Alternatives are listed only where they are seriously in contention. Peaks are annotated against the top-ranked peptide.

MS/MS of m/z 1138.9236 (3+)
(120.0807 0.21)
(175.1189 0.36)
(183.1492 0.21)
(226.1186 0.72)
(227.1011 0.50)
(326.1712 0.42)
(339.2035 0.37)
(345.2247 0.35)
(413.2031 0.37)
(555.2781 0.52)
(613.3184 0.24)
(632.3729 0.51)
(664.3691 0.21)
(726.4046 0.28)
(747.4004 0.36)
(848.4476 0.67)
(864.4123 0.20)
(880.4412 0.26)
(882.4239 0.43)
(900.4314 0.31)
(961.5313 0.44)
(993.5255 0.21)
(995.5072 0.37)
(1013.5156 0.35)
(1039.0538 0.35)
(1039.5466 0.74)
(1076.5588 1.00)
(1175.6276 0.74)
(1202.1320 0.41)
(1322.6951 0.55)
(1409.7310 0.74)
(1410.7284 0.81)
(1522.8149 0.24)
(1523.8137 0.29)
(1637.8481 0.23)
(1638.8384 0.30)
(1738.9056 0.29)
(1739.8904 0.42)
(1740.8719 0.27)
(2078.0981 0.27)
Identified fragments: 175.1189 [y1], 345.2247 [y3], 632.3729 [y6], 747.4004 [y7], 848.4476 [y8], 961.5313 [y9], 1076.5588 [y10], 1175.6276 [y11], 1322.6951 [y12], 1409.7310 [y13], 1522.8149 [y14], 1637.8481 [y15], 1039.0538 [y19²⁺], 900.4314 [b9], 1013.5156 [b10], 882.4239 [b9-H2O], 995.5072 [b10-H2O], 226.1186 [int PQ], 227.1011 [int PE], 326.1712 [int PEV], 339.2035 [int PQL], 413.2031 [int PISD], 555.2781 [int PQLTD], 613.3184 [int PISDTV], 664.3691 [int PEVPQL], 120.0807 [imm. F], 1039.5466 [y19²⁺ 13C], 1410.7284 [y13 13C], 1523.8137 [y14 13C], 1638.8384 [y15 13C]
Peptide call: ESAPISDTVIPEVPQLTDLSFVDITDSSIGLR
Assignment confidence: 99%
Close rivals: n/a
Precursor mass error: +1.1 ppm; Cleavages seen: 15 of 31; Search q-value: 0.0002; Order not shown by the fragments: E1-V9, P11-V13, P14-T17, S27-I29, G30-L31

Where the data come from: The proteins were cleaved with trypsin. Precursors were fragmented using HCD.